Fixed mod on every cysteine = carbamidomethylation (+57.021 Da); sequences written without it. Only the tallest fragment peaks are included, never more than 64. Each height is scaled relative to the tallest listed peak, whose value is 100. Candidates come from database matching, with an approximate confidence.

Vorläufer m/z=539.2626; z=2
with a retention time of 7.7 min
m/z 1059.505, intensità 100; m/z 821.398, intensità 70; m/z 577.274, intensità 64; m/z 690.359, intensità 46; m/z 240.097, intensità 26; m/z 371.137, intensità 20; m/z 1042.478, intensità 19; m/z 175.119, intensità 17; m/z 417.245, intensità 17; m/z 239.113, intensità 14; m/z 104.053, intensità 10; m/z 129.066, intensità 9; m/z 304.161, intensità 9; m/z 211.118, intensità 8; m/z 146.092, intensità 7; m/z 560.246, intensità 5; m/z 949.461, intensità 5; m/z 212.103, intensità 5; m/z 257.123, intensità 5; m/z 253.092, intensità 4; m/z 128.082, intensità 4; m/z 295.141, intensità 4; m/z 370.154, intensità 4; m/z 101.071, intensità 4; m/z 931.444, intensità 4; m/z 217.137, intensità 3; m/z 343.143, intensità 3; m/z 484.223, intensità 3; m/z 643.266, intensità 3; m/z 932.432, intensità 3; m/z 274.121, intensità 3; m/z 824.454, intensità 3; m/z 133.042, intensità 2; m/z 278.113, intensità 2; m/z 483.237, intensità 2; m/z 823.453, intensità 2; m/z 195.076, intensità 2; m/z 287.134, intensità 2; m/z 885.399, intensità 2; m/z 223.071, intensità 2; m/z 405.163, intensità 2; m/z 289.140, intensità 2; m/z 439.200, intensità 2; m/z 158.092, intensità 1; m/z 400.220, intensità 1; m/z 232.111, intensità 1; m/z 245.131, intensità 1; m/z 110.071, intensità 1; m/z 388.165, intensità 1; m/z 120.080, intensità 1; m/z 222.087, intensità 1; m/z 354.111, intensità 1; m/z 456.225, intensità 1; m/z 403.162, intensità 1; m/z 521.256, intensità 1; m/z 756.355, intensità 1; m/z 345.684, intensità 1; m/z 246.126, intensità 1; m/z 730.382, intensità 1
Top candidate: QQMLCLER 0.99
Modified residues: only the fixed ones; Formula: C43H76N14O14S2; Calculated monoisotopic mass: 1076.5107 Da; Observed mass: 1076.511 Da
Assigned peaks:
m/z 1059.505, intensità 100 (none); m/z 821.398, intensità 70 (y_6); m/z 577.274, intensità 64 (y_4); m/z 690.359, intensità 46 (y_5); m/z 240.097, intensità 26 (b_2-NH3); m/z 371.137, intensità 20 (b_3-NH3); m/z 1042.478, intensità 19 (none); m/z 175.119, intensità 17 (y_1); m/z 417.245, intensità 17 (y_3); m/z 239.113, intensità 14 (b_2-H2O); m/z 104.053, intensità 10 (imm(M)); m/z 129.066, intensità 9 (none); m/z 304.161, intensità 9 (y_2); m/z 211.118, intensità 8 (none); m/z 146.092, intensità 7 (none); m/z 560.246, intensità 5 (y_4-NH3); m/z 949.461, intensità 5 (y_7); m/z 212.103, intensità 5 (none); m/z 257.123, intensità 5 (b_2); m/z 253.092, intensità 4 (none); m/z 128.082, intensità 4 (none); m/z 295.141, intensità 4 (none); m/z 370.154, intensità 4 (b_3-H2O); m/z 101.071, intensità 4 (a_1); m/z 931.444, intensità 4 (y_7-H2O); m/z 217.137, intensità 3 (internal ML-CO); m/z 343.143, intensità 3 (none); m/z 484.223, intensità 3 (b_4-NH3); m/z 643.266, intensità 3 (b_5-H2O); m/z 932.432, intensità 3 (y_7-NH3); m/z 274.121, intensità 3 (internal LC); m/z 824.454, intensità 3 (none); m/z 133.042, intensità 2 (imm(C(cam))); m/z 278.113, intensità 2 (none); m/z 483.237, intensità 2 (b_4-H2O); m/z 823.453, intensità 2 (none); m/z 195.076, intensità 2 (none); m/z 287.134, intensità 2 (y_2-NH3); m/z 885.399, intensità 2 (b_7-H2O); m/z 223.071, intensità 2 (none); m/z 405.163, intensità 2 (internal MLC); m/z 289.140, intensità 2 (y_4^2); m/z 439.200, intensità 2 (none); m/z 158.092, intensità 1 (y_1-NH3); m/z 400.220, intensità 1 (y_3-NH3); m/z 232.111, intensità 1 (none); m/z 245.131, intensità 1 (internal ML); m/z 110.071, intensità 1 (none); m/z 388.165, intensità 1 (b_3); m/z 120.080, intensità 1 (none); m/z 222.087, intensità 1 (none); m/z 354.111, intensità 1 (none); m/z 456.225, intensità 1 (none); m/z 403.162, intensità 1 (internal CLE); m/z 521.256, intensità 1 (none); m/z 756.355, intensità 1 (b_6-H2O); m/z 345.684, intensità 1 (y_5^2); m/z 246.126, intensità 1 (internal LC-CO); m/z 730.382, intensità 1 (none)

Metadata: Experimental condition: material: cells. Digest: trypsin. What were the spectra measured on? Orbitrap Fusion Lumos.